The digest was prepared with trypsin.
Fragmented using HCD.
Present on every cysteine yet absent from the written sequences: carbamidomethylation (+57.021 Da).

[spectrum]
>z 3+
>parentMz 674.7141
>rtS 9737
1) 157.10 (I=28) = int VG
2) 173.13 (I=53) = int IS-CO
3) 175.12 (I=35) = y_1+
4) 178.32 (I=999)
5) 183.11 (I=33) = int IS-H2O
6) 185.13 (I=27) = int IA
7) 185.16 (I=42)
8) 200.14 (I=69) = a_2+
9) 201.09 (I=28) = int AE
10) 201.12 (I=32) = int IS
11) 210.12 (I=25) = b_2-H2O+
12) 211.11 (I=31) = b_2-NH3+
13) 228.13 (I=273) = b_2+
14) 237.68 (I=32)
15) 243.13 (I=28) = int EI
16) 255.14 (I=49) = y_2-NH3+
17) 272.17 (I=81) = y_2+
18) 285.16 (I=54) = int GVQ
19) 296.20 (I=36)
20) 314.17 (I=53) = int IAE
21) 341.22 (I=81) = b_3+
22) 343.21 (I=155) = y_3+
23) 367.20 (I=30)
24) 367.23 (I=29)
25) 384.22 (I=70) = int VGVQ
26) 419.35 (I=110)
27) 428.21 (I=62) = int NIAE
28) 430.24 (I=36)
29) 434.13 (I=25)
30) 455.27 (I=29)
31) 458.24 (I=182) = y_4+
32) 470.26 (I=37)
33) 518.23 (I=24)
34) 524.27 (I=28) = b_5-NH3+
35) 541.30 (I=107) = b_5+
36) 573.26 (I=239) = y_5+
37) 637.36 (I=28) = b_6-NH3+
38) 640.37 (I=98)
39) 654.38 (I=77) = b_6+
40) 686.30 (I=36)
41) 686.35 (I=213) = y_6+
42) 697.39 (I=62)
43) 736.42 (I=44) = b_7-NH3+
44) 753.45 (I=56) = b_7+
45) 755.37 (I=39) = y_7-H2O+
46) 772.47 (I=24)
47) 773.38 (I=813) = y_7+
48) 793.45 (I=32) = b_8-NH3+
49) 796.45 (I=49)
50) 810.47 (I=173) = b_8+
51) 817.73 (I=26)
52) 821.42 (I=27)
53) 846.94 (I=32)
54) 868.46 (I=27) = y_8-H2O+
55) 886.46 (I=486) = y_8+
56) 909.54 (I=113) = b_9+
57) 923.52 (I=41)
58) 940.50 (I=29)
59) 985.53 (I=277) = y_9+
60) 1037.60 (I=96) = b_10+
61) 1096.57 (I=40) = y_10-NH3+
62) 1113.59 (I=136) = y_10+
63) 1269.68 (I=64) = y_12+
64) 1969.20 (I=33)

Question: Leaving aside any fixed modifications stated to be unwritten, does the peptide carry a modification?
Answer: No modification to report.

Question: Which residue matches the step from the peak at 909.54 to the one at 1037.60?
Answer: Gap of 128.06 observed, consistent with residue mass 128.06 for glutamine (Q).

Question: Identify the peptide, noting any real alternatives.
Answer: INIAEIVGVQVISLDDAPR - secure

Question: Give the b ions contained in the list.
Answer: b2, b3, b5, b6, b7, b8, b9 and b10.

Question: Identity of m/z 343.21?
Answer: The m/z 343.21 peak is y_3+, meaning the last 3 residues (APR), charge 1+.